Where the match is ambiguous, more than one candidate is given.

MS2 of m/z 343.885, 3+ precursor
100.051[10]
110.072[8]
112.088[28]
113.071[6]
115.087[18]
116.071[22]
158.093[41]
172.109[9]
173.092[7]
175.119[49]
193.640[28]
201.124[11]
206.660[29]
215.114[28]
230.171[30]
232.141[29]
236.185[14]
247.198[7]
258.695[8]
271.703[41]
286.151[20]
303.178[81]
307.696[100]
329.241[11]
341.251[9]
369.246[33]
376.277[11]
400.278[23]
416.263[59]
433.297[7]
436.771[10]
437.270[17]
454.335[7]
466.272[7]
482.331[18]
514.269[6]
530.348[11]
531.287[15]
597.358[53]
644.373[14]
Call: [TMT6plex]-RLDLAGR (low) / [TMT6plex]-RLDIAGR (very low) / [TMT6plex]-RIDIAGR (very low)
Explained peaks, taking the likeliest candidate: 112.088 -> immonium R-NH3, 158.093 -> y1-NH3, 175.119 -> y1, 193.640 -> b1++, 215.114 -> y2-NH3, 230.171 -> whole tag, 232.141 -> y2, 286.151 -> y3-NH3, 303.178 -> y3, 307.696 -> b3++, 416.263 -> y4, 482.331 -> b2-NH3, 514.269 -> y5-NH3, 531.287 -> y5, 597.358 -> b3-NH3, 644.373 -> y6

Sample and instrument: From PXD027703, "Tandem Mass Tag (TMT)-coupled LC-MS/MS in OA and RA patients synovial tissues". Material from Homo sapiens was analysed. Sample conditions: run type: fraction series; material: synovial tissue; mixed groups: rheumatoid arthritis pools and osteoarthritis pools; extract: high pH reversed-phase peptide fraction. The digesting enzyme was trypsin. Fragment spectra were generated by HCD and measured on Q Exactive.